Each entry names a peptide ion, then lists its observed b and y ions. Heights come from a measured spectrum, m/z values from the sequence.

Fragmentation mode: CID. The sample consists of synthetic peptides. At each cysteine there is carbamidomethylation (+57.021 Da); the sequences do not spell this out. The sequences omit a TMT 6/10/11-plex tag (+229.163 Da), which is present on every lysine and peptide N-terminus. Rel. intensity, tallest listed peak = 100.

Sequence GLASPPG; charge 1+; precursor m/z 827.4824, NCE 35
270.145   2 (y3)
287.192   4 (b1)
400.276   13 (b2)
471.313   29 (b3)
558.345   100 (b4)
655.398   2 (b5)
752.450   2 (b6)

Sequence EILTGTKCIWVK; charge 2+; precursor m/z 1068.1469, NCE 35
359.213   46 (b1)
376.276   67 (y1)
472.297   58 (b2)
475.344   38 (y2)
585.381   56 (b3)
601.381   8 (b7^2+)
646.402   12 (y6^2+)
661.423   78 (y3)
681.397   27 (b8^2+)
686.429   39 (b4)
696.926   4 (y7^2+)
725.436   42 (y8^2+)
737.939   48 (b9^2+)
743.450   16 (b5)
774.508   23 (y4)
775.960   41 (y9^2+)
830.978   79 (b10^2+)
832.502   24 (y10^2+)
844.498   13 (b6)
880.513   93 (b11^2+)
889.044   100 (y11^2+)
934.538   50 (y5)
1201.756   41 (b7)
1291.796   29 (y6)
1361.786   26 (b8)
1392.844   18 (y7)
1449.865   82 (y8)
1474.870   55 (b9)
1550.913   66 (y9)
1660.950   49 (b10)
1663.997   35 (y10)
1760.018   64 (b11)
1777.081   22 (y11)

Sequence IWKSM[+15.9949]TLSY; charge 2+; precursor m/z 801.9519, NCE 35
269.113   1 (y2)
343.254   25 (b1)
487.315   15 (b4^2+)
529.334   14 (b2)
537.789   2 (y7^2+)
560.833   14 (b5^2+)
611.357   45 (b6^2+)
630.280   1 (y5)
667.899   100 (b7^2+)
711.415   92 (b8^2+)
717.312   1 (y6)
886.591   12 (b3)
973.624   4 (b4)
1074.570   9 (y7)
1120.659   2 (b5)
1221.707   1 (b6)
1260.650   25 (y8)

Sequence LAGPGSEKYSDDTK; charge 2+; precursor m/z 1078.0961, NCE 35
343.254   15 (b1)
376.276   11 (y1)
414.291   19 (b2)
471.313   17 (b3)
477.323   100 (y2)
568.366   2 (b4)
592.350   65 (y3)
599.863   4 (b8^2+)
625.387   5 (b5)
657.869   9 (y7^2+)
681.395   3 (b9^2+)
707.377   7 (y4)
712.419   5 (b6)
722.390   3 (y8^2+)
724.911   5 (b10^2+)
765.906   5 (y9^2+)
782.425   48 (b11^2+)
794.409   24 (y5)
839.938   96 (b12^2+)
841.462   30 (b7)
842.943   25 (y11^2+)
871.454   52 (y12^2+)
890.462   8 (b13^2+)
906.973   59 (y13^2+)
957.473   21 (y6)
1198.720   20 (b8)
1314.731   24 (y7)
1361.783   15 (b9)
1443.773   8 (y8)
1448.815   5 (b10)
1530.805   10 (y9)
1563.842   71 (b11)
1587.827   4 (y10)
1678.869   87 (b12)
1684.879   17 (y11)
1741.901   22 (y12)
1779.917   5 (b13)
1812.938   18 (y13)

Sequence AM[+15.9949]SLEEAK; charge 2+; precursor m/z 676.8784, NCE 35
376.276   50 (y1)
447.313   100 (y2)
576.355   100 (y3)
777.401   50 (b5)
905.514   50 (y6)
906.444   100 (b6)